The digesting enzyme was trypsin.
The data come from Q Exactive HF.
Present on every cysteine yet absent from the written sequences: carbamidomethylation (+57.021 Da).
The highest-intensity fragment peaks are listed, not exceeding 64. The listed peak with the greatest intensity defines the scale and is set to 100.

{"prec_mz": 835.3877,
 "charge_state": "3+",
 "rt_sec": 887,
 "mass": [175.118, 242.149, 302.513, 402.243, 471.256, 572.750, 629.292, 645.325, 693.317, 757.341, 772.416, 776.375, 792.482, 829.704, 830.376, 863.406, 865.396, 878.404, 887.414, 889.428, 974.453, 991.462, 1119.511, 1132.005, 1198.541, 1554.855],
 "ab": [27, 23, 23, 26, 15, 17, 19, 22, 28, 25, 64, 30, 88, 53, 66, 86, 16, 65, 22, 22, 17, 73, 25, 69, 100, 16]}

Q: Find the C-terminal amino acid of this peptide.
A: That is arginine (R).

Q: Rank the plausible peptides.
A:
- IQDQQHHQQNQQQSMQDQVR, high, 99%

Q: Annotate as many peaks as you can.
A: y1 175.118; y3 402.243; y5 645.325; y6 776.375; y7 863.406; y8 991.462; y9 1119.511; y18++ 1132.005; b2 242.149; b7 887.414; b10++ 629.292; b11++ 693.317; b12++ 757.341; y8-NH3 974.453; parent-NH3+++ 829.704

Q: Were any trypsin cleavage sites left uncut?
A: None.

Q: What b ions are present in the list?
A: b2, b7, b10, b11 and b12.

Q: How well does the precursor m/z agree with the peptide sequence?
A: m/z (calc) = 835.3863; error = +1.7 ppm.

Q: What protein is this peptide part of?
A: Uncharacterized protein (A0A7M7QVP9), residues 18 to 37.